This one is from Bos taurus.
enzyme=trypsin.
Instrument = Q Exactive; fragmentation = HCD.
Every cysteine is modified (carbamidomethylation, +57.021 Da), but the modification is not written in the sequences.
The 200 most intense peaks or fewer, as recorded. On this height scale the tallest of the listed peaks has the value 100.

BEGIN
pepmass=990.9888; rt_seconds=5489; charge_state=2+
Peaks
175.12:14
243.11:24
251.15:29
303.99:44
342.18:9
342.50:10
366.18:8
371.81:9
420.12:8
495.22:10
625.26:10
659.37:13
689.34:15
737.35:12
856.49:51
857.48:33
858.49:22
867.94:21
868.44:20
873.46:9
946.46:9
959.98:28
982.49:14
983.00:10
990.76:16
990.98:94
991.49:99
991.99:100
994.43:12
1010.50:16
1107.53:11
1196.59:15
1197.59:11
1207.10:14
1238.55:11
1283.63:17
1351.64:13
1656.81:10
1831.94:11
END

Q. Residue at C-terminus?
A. Arginine, R.

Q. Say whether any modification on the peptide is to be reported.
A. Modifications to report: none.

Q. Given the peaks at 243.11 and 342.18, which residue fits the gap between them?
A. The gap is 99.07, which matches valine (V), residue mass 99.07.

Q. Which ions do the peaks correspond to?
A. y1 = 175.12; y6 = 659.37; y8 = 873.46; y9 = 1010.50; y10 = 1196.59; y11 = 1283.63; b2 = 243.11; b3 = 342.18; parent-NH3^2 = 982.49; parent^2 = 990.98; parent-NH3^2 iso1 = 983.00; parent^2 iso1 = 991.49; parent^2 iso2 = 991.99; y10 iso1 = 1197.59

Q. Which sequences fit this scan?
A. NQVQEVSWHDVAGWLGR
How sure: 0.99
Probably co-isolated: LHDEEIQELQAQIQEQHVQIDM[Oxidation]DVSKPDLTAALR (4+), giving b2 = 251.15; b3 = 366.18; b4 = 495.22; b6 = 737.35; y8 = 856.49; b9 = 1107.53